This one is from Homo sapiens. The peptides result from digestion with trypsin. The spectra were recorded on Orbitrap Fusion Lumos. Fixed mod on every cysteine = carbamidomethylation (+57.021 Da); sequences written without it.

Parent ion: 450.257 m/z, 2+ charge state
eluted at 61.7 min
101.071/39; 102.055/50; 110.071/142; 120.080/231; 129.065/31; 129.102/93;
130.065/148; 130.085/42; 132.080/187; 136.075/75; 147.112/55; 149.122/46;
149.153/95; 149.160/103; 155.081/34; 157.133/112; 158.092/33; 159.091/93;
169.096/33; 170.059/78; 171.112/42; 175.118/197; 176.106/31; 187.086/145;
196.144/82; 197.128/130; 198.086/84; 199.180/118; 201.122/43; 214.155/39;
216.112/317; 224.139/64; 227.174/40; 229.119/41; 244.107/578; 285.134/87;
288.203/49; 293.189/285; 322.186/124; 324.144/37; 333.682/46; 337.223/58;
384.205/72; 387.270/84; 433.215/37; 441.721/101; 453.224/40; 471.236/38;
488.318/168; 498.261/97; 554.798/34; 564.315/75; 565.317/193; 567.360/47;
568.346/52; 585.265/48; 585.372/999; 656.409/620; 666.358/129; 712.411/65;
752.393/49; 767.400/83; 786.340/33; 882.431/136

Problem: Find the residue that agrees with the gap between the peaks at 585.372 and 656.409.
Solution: A gap of 71.037 fits alanine (A), residue mass 71.037.

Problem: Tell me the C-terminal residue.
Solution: The residue is arginine (R).

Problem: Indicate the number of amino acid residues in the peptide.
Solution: 8 amino acid residues.

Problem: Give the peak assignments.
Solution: y1 (175.118) | y2 (288.203) | y3 (387.270) | y4 (488.318) | y5 (585.372) | y5++ (293.189) | y6 (656.409) | b2 (244.107) | y1-NH3 (158.092) | y5-H2O (567.360) | y5-NH3 (568.346) | a2 (216.112) | internal-AP (169.096) | internal-TV (201.122) | W immonium (159.091)

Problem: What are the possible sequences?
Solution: GWAPTVLR 0.99